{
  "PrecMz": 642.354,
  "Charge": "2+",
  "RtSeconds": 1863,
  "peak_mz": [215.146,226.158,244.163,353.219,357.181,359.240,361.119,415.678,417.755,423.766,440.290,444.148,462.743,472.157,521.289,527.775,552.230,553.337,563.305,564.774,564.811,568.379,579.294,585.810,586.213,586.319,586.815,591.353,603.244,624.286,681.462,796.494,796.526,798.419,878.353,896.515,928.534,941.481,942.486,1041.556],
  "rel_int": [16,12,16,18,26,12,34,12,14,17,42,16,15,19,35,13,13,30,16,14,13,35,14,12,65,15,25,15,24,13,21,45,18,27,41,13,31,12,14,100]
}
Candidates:
1. IENMDLKPVPK (confidence 0.99)
PTMs: none
Chemical formula: C57H98N14O17S
Share of listed intensity explained: 51%
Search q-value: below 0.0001
Order not fixed by the main ion series: P10-K11
Interpreted peaks:
ion	m/z
y(2)	244.163
y(4)	440.290
y(5)	568.379
y(6)	681.462
y(7)	796.494
y(9)	1041.556
y(9)++	521.289
y(10)++	585.810
b(3)	357.181
b(5)	603.244
b(8)	941.481
b(5)-NH3	586.213
internal NMD	361.119
b(8) iso1	942.486

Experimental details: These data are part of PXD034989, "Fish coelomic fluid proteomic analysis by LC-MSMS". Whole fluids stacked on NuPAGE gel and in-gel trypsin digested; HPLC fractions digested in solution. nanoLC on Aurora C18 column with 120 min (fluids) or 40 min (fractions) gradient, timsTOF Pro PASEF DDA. The proteins were cleaved with trypsin. For these measurements the instrument was timsTOF Pro.